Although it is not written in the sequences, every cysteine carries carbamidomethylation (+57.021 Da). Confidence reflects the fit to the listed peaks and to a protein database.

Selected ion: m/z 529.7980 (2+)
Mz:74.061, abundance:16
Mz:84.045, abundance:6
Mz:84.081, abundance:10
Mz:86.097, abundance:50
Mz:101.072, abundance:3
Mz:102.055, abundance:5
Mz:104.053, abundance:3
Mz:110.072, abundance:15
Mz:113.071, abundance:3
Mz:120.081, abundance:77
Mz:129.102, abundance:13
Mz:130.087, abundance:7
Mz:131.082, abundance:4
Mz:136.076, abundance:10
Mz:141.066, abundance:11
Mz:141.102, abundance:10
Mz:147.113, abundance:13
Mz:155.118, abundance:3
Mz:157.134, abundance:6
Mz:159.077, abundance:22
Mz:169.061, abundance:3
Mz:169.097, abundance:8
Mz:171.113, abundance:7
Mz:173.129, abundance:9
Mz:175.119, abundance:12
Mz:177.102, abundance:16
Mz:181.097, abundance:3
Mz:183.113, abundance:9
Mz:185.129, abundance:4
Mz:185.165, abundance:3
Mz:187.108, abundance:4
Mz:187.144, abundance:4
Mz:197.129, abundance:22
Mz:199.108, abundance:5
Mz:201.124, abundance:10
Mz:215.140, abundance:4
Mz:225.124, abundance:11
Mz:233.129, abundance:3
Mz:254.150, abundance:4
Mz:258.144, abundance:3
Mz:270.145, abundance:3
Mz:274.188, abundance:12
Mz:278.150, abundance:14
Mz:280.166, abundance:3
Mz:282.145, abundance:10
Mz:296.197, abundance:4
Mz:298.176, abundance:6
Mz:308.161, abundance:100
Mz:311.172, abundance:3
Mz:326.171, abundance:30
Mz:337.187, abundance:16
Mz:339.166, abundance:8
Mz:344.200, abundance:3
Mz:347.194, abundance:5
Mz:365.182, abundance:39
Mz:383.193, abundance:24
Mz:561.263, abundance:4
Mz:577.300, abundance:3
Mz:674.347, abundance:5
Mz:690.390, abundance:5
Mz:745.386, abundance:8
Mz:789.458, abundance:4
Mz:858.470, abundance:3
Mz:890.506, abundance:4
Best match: VTIAIGDDVR, very strong
Mods: none | Formula: C45H79N13O16 | Bonds covered: 6 of 9 | Observed mass: 1057.581 Da | Order taken from the database: V1-T2, G6-D8
Annotation: 74.06 (immonium T), 86.10 (immonium L/I), 173.13 (a2), 175.12 (y1), 183.11 (b2-H2O), 201.12 (b2), 274.19 (y2), 296.20 (b3-H2O), 561.26 (y5), 674.35 (y6), 745.39 (y7), 858.47 (y8)

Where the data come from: Organisms in this study: Caenorhabditis elegans and Homo sapiens. The proteins had been digested by trypsin. Setup: Q Exactive HF, HCD.